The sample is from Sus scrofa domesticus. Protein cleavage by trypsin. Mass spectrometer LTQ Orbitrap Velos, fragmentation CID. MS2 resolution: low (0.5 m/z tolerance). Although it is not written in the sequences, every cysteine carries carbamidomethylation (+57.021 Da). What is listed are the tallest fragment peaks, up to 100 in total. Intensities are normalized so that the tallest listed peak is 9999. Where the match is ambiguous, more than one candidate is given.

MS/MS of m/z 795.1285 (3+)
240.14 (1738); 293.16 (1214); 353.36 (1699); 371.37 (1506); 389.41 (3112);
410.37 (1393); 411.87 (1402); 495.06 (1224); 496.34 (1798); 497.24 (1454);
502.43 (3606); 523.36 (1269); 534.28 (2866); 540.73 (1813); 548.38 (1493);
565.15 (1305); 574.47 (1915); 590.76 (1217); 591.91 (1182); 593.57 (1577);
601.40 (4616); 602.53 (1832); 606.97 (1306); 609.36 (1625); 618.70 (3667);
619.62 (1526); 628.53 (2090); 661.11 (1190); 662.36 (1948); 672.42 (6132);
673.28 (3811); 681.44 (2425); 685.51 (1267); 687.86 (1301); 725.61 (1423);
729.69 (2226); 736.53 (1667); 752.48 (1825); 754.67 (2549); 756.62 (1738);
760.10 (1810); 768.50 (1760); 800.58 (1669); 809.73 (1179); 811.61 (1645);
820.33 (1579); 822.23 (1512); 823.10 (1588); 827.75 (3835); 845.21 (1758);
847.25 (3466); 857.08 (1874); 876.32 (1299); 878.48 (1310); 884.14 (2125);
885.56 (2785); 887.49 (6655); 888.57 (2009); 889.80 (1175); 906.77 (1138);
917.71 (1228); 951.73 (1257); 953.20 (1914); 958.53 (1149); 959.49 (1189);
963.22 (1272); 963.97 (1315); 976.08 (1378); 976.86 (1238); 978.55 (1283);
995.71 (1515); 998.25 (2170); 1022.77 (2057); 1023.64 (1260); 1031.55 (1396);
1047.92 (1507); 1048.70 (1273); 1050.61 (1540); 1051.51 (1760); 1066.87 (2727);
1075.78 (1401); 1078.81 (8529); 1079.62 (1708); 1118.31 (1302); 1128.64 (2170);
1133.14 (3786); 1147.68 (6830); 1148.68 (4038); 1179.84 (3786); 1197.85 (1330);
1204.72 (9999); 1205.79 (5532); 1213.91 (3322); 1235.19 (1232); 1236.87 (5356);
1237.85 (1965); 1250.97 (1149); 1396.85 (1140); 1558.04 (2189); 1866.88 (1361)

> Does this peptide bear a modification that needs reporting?
No modification to report.

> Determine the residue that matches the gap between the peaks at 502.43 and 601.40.
Spacing 98.97 -> valine (V), residue mass 99.07.

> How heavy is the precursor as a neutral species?
A neutral mass of 2382.364 Da follows from (m/z − 1.00728) × 3.

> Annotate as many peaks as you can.
371.37 y3-H2O | 389.41 y3 | 410.37 b4-H2O | 502.43 y4 | 534.28 b11^2+ | 574.47 y10^2+ | 590.76 b12^2+ | 601.40 y5 | 602.53 y5 isotope | 618.70 b13^2+ | 628.53 b6 | 672.42 y6 | 756.62 b7 | 800.58 y7 | 827.75 b8 | 878.48 y17^2+ | 887.49 y8 | 888.57 y8 isotope | 978.55 y19^2+ or b10-NH3 | 995.71 b10 | 998.25 b20^2+ | 1047.92 b21^2+ | 1050.61 y9 | 1066.87 b11 | 1078.81 y21^2+ | 1128.64 y22^2+ | 1147.68 y10 | 1148.68 y10 isotope | 1179.84 b12 | 1204.72 y11 | 1205.79 y11 isotope | 1236.87 b13 | 1237.85 b13 isotope

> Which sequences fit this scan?
KVISTVKAPAAIGPYSQAVLVDR 99%

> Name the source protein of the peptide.
2-iminobutanoate/2-iminopropanoate deaminase (RIDA, A0A8D0NPR8), residues 7 to 29.